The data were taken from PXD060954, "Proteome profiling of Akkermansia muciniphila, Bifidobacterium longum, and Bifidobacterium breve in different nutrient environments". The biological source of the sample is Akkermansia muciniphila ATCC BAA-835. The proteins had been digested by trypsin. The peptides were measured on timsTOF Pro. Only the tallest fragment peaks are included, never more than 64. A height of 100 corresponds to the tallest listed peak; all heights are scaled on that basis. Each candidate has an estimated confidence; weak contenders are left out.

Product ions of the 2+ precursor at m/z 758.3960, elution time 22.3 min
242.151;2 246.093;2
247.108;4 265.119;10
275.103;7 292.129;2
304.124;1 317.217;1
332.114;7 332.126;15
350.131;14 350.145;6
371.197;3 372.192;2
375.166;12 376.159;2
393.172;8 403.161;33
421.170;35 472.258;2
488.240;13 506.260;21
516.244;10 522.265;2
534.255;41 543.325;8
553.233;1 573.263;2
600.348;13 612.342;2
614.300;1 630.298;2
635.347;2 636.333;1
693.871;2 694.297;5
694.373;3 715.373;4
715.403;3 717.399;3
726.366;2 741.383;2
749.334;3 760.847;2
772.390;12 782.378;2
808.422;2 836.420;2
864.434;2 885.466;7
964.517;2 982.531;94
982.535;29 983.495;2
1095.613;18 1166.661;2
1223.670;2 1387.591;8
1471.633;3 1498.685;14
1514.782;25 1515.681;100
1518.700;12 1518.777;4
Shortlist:
1. EYGALPIGDGPWLK: very strong
Modified residues: none
Calculated monoisotopic mass: 1514.7769 Da
Share of listed intensity explained: 46%
Organism: Akkermansia muciniphila
Neutral mass: 1514.777 Da
Peak assignments: internal GAL at 242.151 | a2 at 265.119 | b2-H2O at 275.103 | internal YGA at 292.129 | b3-H2O at 332.126 | b3 at 350.131 | a4 at 393.172 | b4-H2O at 403.161 | b4 at 421.170 | a5 at 506.260 | b5-H2O at 516.244 | b5 at 534.255 | y4 at 543.325 | y5 at 600.348 | y12^2+ at 612.342 | y13^2+ at 693.871 | y6 at 715.373 | b7-H2O at 726.366 | y7 at 772.390 | y8 at 885.466 | y9-H2O at 964.517 | y9 at 982.535 | y10 at 1095.613 | y11 at 1166.661 | y12 at 1223.670